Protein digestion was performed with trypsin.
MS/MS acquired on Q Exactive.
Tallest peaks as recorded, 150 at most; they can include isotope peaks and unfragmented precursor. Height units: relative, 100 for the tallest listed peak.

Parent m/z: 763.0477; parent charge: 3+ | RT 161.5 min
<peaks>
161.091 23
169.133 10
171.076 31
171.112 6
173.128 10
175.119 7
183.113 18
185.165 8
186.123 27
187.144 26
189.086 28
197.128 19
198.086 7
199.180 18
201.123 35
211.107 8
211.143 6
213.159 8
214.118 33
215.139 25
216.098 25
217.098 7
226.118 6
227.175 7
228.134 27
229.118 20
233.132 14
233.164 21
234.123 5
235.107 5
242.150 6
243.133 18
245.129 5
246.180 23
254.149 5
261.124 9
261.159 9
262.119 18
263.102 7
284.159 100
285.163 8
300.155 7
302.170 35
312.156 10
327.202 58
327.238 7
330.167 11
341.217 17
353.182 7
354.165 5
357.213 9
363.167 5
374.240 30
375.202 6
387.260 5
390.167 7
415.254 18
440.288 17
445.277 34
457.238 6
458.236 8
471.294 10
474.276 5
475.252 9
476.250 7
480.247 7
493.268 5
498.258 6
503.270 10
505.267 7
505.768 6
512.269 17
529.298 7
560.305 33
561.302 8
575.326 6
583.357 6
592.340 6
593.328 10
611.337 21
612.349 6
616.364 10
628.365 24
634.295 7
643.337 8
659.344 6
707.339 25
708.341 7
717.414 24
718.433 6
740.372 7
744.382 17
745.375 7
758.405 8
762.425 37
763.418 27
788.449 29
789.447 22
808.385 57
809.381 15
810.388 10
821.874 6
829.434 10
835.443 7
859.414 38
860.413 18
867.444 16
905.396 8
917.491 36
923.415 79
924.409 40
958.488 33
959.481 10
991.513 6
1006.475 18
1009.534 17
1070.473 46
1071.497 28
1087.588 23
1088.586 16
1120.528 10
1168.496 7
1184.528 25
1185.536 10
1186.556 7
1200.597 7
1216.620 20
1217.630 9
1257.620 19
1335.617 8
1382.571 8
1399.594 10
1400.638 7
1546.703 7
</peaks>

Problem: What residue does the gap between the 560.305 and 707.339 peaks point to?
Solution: Gap: 147.034 | Match: methionine (M) with oxidation | Residue mass: 147.035

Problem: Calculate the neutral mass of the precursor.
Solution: Evaluating 3 × (m/z − 1.00728) gives 2286.121 Da.

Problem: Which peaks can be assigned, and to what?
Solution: 246.180 -> y2 +VK, 374.240 -> y3 +Q, 445.277 -> y4 +A, 560.305 -> y5 +D, 707.339 -> y6 +M(ox), 808.385 -> y7 +T, 923.415 -> y8 +D, 1070.473 -> y9 +F, 1184.528 -> y10 +N, 1399.594 -> y12 +NT, 1546.703 -> y13 +F, 189.086 -> b2 +ST, 302.170 -> b3 +L, 415.254 -> b4 +L, 529.298 -> b5 +N, 628.365 -> b6 +V, 357.213 -> y3-NH3, 643.337 -> y6-CH4SO, 859.414 -> y8-CH4SO, 905.396 -> y8-H2O, 1120.528 -> y10-CH4SO, 1335.617 -> y12-CH4SO, 1382.571 -> y12-NH3, 821.874 -> y14-NH3++, 171.076 -> b2-H2O, 284.159 -> b3-H2O, 512.269 -> b5-NH3, 611.337 -> b6-NH3, 161.091 -> a2, 387.260 -> a4, 327.202 -> LNV internal, 341.217 -> LLN internal, 363.167 -> FNT internal, 375.202 -> LFN internal, 440.288 -> LLNV internal, 476.250 -> LFNT internal, 285.163 -> b3-H2O M+1, 708.341 -> y6 M+1, 809.381 -> y7 M+1, 810.388 -> y7 M+2, 860.413 -> y8-CH4SO M+1, 1185.536 -> y10 M+1

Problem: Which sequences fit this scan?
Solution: STLLNVLFNTNFDTM(ox)DAQVK
ID confidence: 99%